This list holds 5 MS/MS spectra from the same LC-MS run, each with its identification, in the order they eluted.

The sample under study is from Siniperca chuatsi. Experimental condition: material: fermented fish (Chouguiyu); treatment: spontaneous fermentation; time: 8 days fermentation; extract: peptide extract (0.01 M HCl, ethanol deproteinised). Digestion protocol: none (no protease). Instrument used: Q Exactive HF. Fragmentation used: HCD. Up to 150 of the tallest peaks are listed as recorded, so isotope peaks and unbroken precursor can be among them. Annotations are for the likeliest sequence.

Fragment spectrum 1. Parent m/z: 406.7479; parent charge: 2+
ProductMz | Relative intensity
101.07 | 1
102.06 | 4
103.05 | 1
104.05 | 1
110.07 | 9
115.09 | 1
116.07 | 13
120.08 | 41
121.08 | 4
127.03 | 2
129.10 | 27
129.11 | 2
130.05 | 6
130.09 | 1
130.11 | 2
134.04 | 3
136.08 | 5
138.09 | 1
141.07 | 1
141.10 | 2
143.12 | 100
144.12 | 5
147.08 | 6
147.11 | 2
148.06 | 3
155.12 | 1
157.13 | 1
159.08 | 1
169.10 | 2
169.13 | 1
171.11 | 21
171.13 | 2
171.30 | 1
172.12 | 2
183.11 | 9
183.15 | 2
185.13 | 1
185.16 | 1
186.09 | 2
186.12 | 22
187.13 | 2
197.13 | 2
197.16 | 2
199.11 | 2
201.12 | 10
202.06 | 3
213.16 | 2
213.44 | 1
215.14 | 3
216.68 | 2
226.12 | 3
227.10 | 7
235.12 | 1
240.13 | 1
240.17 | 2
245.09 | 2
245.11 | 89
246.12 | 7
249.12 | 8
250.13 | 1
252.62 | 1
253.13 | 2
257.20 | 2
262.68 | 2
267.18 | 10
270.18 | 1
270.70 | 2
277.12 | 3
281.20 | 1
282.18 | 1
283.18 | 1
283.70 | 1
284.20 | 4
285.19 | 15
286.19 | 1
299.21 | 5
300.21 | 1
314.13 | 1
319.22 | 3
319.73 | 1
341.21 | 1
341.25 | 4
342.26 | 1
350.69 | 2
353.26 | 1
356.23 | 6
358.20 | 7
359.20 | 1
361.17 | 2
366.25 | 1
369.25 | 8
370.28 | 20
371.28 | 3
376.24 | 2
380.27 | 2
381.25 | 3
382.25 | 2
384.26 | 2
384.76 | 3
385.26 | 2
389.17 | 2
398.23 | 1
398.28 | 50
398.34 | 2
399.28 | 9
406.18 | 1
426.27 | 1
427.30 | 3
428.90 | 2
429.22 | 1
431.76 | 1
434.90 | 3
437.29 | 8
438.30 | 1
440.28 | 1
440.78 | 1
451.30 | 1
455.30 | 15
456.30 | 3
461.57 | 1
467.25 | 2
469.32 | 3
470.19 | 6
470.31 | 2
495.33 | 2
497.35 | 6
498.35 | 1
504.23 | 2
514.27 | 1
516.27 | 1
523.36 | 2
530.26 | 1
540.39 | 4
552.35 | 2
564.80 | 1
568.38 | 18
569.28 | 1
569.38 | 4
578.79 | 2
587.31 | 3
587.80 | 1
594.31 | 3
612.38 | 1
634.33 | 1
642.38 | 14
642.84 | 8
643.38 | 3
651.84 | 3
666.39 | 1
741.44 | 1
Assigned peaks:
y1+ +E	148.06
y2+ +P	245.11
y3+ +I	358.20
y6+ +GKV	642.38
y7+ +V	741.44
b2+ +AV	171.11
b4+ +GK	356.23
b5+ +V	455.30
b6+ +I	568.38
y1-H2O+	130.05
y2-H2O+	227.10
b5-H2O+	437.29
a2+	143.12
a5+	427.30
a6+	540.39
parent-NH3++	398.23
internal VI-CO	185.16
internal GK	186.12
internal VI	213.16
internal VGK	285.19
internal KVI	341.25
internal VGKV	384.26
internal GKVI	398.28
E immonium	102.06
a2+ iso1	144.12
b2+ iso1	172.12
internal GK iso1	187.13
y2+ iso1	246.12
internal VGK iso1	286.19
internal KVI iso1	342.26
y3+ iso1	359.20
internal GKVI iso1	399.28
b5+ iso1	456.30
b6+ iso1	569.38
y6+ iso1	643.38
Peptide call: AVGKVIPE
Confidence in the match: 85%

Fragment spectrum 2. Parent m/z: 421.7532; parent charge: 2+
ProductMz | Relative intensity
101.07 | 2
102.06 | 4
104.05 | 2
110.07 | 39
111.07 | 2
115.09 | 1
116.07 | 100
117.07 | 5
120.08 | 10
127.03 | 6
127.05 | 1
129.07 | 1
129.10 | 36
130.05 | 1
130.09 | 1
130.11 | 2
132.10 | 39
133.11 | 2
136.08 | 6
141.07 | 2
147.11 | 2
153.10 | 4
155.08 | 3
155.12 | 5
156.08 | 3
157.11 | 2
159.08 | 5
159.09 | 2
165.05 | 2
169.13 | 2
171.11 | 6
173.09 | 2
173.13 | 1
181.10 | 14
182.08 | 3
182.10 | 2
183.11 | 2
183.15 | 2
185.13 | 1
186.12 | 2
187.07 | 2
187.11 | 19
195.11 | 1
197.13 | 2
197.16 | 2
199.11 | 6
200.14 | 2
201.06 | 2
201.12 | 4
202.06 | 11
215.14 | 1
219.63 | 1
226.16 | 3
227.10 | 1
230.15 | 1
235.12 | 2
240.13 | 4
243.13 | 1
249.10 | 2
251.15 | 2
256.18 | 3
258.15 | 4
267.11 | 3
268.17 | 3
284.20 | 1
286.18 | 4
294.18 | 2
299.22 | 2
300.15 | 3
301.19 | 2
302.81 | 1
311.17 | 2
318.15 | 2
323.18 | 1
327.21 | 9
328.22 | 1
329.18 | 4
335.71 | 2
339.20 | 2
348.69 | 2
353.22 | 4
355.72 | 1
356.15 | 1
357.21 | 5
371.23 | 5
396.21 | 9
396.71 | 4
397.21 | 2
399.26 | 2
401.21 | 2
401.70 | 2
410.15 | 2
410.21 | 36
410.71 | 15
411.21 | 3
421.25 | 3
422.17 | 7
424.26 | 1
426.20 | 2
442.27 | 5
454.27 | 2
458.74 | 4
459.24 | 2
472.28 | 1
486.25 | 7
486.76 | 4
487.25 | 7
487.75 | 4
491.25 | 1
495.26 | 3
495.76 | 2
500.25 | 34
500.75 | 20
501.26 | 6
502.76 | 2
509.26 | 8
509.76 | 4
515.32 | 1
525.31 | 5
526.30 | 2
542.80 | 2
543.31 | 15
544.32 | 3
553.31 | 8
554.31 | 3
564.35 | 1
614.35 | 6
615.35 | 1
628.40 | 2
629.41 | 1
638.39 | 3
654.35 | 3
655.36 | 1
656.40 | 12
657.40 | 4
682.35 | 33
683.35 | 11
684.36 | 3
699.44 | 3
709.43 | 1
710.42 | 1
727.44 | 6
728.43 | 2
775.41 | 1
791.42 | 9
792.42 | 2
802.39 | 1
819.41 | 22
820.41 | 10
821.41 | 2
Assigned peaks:
y1+ +P	116.07
y2+ +A	187.11
b2+ +KE	258.15
b3+ +I	371.23
b4+ +T	472.28
b5+ +A	543.31
b6+ +L	656.40
b7+ +A	727.44
b2-H2O+	240.13
b3-H2O+	353.22
b4-H2O+	454.27
b5-H2O+	525.31
b6-H2O+	638.39
b7-H2O+	709.43
a2+	230.15
a5+	515.32
a6+	628.40
a7+	699.44
internal ITA-H2O	268.17
internal ITA	286.18
internal TALA	357.21
internal ITAL	399.26
E immonium	102.06
y1+ iso1	117.07
b5+ iso1	544.32
b6+ iso1	657.40
Peptide call: KEITALAP
Confidence in the match: 85%
Lower-ranked matches: KEIATLAP (prob. 5%)
The peaks leave doubt about the order of one residue pair.

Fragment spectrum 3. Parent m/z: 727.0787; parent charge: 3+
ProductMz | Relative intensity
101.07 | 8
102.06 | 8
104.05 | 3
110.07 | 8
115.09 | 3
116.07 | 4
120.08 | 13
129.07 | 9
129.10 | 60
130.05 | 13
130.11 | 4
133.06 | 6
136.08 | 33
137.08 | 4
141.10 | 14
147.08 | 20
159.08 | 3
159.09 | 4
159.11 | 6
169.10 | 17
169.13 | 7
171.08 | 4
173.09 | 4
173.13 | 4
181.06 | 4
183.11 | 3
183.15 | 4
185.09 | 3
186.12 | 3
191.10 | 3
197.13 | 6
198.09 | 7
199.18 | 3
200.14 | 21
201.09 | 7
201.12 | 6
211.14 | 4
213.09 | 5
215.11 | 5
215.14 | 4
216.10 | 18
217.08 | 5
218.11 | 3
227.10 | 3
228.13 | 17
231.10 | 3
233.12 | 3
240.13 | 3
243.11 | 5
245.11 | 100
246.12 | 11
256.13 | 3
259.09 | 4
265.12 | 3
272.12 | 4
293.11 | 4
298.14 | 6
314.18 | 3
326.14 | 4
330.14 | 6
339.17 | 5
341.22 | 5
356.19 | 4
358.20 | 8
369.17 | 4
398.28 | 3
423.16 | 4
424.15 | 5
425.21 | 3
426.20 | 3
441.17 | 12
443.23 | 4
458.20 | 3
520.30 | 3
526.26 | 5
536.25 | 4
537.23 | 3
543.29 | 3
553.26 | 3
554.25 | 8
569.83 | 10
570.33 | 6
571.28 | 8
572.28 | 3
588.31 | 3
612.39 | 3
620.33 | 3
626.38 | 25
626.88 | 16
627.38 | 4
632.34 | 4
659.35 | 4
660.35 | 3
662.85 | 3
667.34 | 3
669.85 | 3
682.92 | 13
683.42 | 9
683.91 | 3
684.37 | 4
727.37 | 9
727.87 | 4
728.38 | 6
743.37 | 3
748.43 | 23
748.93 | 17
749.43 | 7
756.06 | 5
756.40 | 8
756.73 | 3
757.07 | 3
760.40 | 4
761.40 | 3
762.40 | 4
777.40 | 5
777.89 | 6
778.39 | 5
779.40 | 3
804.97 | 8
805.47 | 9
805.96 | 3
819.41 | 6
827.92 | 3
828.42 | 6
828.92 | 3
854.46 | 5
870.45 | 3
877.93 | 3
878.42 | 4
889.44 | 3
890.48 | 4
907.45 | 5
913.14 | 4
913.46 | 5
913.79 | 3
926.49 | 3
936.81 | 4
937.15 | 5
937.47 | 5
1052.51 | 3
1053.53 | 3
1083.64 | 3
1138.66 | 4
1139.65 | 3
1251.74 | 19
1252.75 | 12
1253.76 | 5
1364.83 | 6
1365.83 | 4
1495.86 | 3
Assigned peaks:
y2+ +PE	245.11
y3+ +I	358.20
y16+	1495.86
y16++	748.43
y17++ +I	804.97
b2+ +GA	129.07
b3+ +S	216.10
b5+ +QN	458.20
b6+ +I	571.28
b7+ +I	684.37
y1-H2O+	130.05
y2-H2O+	227.10
b3-H2O+	198.09
b5-NH3+	441.17
b6-NH3+	554.25
b7-NH3+	667.34
a2+	101.07
a6+	543.29
internal AVG	228.13
internal PAS	256.13
internal SQN	330.14
internal NII	341.22
internal QNI	356.19
internal GKVI	398.28
internal SQNI	443.23
E immonium	102.06
y2+ iso1	246.12
b6+ iso1	572.28
y16++ iso1	748.93
y16++ iso2	749.43
y17++ iso1	805.47
Peptide call: GASQNIIPASTGAAKAVGKVIPE
Confidence in the match: 90%

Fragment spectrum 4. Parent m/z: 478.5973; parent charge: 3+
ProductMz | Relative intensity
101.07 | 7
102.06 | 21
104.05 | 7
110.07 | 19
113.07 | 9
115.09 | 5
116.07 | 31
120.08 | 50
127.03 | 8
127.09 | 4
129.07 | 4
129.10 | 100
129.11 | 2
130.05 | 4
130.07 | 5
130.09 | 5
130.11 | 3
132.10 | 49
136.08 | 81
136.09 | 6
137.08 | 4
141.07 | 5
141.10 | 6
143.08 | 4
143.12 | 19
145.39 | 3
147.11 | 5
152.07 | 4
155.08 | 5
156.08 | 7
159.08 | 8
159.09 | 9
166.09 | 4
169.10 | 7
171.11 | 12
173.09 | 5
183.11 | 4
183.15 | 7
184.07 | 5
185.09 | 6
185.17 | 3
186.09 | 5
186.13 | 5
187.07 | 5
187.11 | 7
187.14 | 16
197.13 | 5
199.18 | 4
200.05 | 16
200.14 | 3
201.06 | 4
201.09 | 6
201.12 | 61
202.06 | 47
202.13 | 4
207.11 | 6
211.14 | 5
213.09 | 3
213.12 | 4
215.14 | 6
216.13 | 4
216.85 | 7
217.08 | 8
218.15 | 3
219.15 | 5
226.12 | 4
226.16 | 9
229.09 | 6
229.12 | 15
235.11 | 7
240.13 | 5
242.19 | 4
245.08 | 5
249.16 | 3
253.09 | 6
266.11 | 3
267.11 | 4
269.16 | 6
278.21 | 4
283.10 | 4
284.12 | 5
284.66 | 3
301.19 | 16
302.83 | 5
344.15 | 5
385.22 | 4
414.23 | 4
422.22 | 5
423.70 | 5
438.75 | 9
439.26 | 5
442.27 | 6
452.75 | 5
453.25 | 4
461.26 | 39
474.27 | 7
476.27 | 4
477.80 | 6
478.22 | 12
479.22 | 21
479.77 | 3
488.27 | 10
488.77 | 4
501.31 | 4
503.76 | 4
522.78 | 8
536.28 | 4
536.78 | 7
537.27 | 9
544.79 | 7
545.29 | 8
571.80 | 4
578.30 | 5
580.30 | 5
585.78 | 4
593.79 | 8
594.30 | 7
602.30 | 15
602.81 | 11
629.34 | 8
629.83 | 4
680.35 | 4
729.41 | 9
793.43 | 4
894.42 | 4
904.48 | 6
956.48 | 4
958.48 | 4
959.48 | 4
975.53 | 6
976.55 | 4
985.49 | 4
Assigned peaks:
y1+ +L	132.10
b2+ +DI	229.12
b3+ +R	385.22
b7+	904.48
b7++	452.75
b8+ +A	975.53
b8++	488.27
b9++ +N	545.29
b10++ +N	602.30
b9-H2O++	536.28
b9-NH3++	536.78
b10-NH3++	593.79
a2+	201.12
Y immonium	136.08
Y immonium iso1	137.08
a2+ iso1	202.13
b7++ iso1	453.25
b8++ iso1	488.77
b10++ iso1	602.81
Peptide call: DIRKDLYANNVL
Confidence in the match: 85%

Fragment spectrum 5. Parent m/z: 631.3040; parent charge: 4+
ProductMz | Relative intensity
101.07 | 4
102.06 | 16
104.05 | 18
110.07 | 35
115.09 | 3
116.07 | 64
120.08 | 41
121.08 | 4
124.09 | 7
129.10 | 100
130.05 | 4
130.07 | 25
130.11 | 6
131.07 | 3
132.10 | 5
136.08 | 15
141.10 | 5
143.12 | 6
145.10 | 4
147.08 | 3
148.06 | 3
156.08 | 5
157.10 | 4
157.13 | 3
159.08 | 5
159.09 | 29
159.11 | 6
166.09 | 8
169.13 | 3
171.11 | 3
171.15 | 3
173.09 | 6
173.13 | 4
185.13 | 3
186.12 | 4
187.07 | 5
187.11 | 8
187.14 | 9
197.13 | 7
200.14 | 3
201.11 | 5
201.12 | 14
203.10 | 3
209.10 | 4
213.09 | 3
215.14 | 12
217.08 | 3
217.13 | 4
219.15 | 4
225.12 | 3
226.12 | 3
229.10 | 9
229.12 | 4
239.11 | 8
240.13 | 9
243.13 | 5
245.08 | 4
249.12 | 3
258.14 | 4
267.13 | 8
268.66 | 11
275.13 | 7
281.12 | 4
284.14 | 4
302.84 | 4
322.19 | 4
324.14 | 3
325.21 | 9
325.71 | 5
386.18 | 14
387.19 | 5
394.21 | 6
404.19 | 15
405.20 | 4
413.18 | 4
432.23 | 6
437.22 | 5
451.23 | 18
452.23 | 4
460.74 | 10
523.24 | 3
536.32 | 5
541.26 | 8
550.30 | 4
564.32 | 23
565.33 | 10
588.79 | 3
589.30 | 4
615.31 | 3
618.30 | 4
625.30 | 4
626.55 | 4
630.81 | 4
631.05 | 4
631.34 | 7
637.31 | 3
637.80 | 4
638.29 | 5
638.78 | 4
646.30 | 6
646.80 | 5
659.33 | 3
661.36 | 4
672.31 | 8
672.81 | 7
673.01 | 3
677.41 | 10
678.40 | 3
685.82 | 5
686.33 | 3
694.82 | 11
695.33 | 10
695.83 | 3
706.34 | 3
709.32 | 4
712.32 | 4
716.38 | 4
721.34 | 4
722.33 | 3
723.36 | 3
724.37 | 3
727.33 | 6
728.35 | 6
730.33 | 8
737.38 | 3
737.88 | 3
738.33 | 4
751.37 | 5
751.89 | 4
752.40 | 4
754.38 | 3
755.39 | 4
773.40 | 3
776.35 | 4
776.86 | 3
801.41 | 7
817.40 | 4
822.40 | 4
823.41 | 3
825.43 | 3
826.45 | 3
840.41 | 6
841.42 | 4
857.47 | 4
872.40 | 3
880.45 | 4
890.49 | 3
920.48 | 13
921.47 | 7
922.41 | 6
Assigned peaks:
y1+ +F	166.09
y2+ +T	267.13
y3+ +H	404.19
y4+ +H	541.26
y5+ +W	727.33
y6+ +I	840.41
y10++	672.31
b2+ +IE	243.13
b4+ +HG	437.22
b5+ +I	550.30
y2-H2O+	249.12
y3-H2O+	386.18
y4-H2O+	523.24
y5-H2O+	709.32
y6-H2O+	822.40
b2-H2O+	225.12
a2+	215.14
internal KIWH	565.33
E immonium	102.06
M immonium	104.05
H immonium	110.07
F immonium	120.08
W immonium	159.09
F immonium iso1	121.08
y3-H2O+ iso1	387.19
y3+ iso1	405.20
y10++ iso1	672.81
y6-H2O+ iso1	823.41
y6+ iso1	841.42
Peptide call: IEHGIITNWDDMEKIWHHTF
Confidence in the match: 99%